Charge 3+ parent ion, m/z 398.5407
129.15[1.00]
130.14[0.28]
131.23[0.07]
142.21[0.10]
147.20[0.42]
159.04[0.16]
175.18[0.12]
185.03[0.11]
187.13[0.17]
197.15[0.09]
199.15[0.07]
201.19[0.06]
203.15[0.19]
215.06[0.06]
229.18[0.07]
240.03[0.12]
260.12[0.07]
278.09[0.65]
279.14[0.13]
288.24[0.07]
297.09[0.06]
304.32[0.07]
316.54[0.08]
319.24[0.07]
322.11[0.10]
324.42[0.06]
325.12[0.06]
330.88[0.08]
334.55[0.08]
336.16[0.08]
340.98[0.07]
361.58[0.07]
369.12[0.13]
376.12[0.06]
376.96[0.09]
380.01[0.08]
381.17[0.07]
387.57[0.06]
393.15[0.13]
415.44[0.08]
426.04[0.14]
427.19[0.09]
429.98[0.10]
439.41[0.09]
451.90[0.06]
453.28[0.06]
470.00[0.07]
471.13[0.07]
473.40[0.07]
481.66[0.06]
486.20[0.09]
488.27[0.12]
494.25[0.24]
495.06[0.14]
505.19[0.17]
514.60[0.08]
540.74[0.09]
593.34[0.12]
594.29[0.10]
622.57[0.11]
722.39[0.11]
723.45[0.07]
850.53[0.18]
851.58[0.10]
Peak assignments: [(147.20, "y_1 +K"), (278.09, "y_2 +M"), (393.15, "y_3 +D"), (494.25, "y_4 +T"), (593.34, "y_5 +V"), (297.09, "y_5++"), (722.39, "y_6 +E"), (850.53, "y_7 +K"), (426.04, "y_7++"), (540.74, "y_9++ +TE"), (215.06, "b_2 +LT"), (129.15, "y_1-H2O"), (260.12, "y_2-H2O"), (376.12, "y_3-NH3"), (187.13, "a_2"), (197.15, "b_2-H2O or y_3++"), (851.58, "y_7 13C")]
Peptide call: LTEKEVTDMK
Estimated confidence: 99%
Mods: none; Mass error: -0.6 ppm; Organism: Methylorubrum extorquens

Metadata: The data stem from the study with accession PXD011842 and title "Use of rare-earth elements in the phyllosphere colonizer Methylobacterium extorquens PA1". Taxonomy: Methylorubrum extorquens PA1. Sample conditions: strain: PA1; material: bacterial cells; setting: in planta (Arabidopsis thaliana phyllosphere). Proteolysis: trypsin. How were the spectra acquired? On Orbitrap Fusion, using HCD. The fragment scans are low resolution (about ±0.5 m/z).